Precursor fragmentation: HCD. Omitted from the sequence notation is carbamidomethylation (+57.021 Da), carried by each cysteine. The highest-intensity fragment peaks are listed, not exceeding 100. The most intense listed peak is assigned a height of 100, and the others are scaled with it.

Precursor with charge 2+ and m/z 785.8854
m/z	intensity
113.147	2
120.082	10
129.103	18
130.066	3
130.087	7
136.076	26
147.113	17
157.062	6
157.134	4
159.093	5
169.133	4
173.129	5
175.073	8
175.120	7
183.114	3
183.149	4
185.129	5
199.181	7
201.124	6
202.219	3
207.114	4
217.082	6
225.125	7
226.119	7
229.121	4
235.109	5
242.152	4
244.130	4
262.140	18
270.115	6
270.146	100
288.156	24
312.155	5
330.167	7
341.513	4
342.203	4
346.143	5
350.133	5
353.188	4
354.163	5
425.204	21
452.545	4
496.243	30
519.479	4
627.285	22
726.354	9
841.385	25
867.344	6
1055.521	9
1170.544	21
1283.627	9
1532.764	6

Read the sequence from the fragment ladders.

Precursor record: m/z 785.8854 | charge 2+ | neutral mass 1569.756 Da.

y ladder from the C-terminus, baseline water + proton = 19.018:
y1 147.113: +128.095 = K
y2 262.140: +115.027 = a gap consistent with D
y3 425.204: +163.064 = Y
y4 496.243: +71.039 = A
y5 627.285: +131.042 = M
y6 726.354: +99.069 = V
y7 841.385: +115.031 = D
y9 1055.521: +214.136 = maybe L/I + T; order not shown
y10 1170.544: +115.023 = D
y11 1283.627: +113.083 = L/I
Remainder from the last y ion to MH+: 287.14 = maybe M + R, or T + W; order not shown

Reading the b ions from the N-terminus, with a proton (1.007) as the start:
b2 175.073: +174.066 = a gap consistent with S + S
b3 288.156: +113.083 = L/I

Putting the steps together: (174.066 Da)LLD(214.136 Da)DVMAY(115.027 Da)K. This is not a full sequence. Mass does not tell L from I, so L stands for either.

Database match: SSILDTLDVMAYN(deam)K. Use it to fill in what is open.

- SS: calculated 174.064, observed 174.066
- TL: calculated 214.132, observed 214.136
- N(deam): calculated 115.027, observed 115.027
Whole peptide: calculated 1569.760 Da, measured 1569.756.

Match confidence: very strong
Peak identities:
- b3-H2O, 270.146
- y4, 496.243
- immonium Y, 136.076
- y7, 841.385
- b3, 288.156
- y5, 627.285
- y10, 1170.544
- y3, 425.204
- y2, 262.140
- y1-H2O, 129.103
- y1, 147.113
- y6, 726.354
- y9, 1055.521
- y11, 1283.627
- b2, 175.073
- y1-NH3, 130.087
- internal LDT, 330.167
- internal SI, 201.124
- b2-H2O, 157.062
- internal DT, 217.082
- internal LDT-H2O, 312.155
- internal SI-CO, 173.129
- internal AY, 235.109
- internal DVM, 346.143
- y2-H2O, 244.130
- internal ILD, 342.203
- internal LD, 229.121
- internal AY-CO, 207.114
- internal SI-H2O, 183.114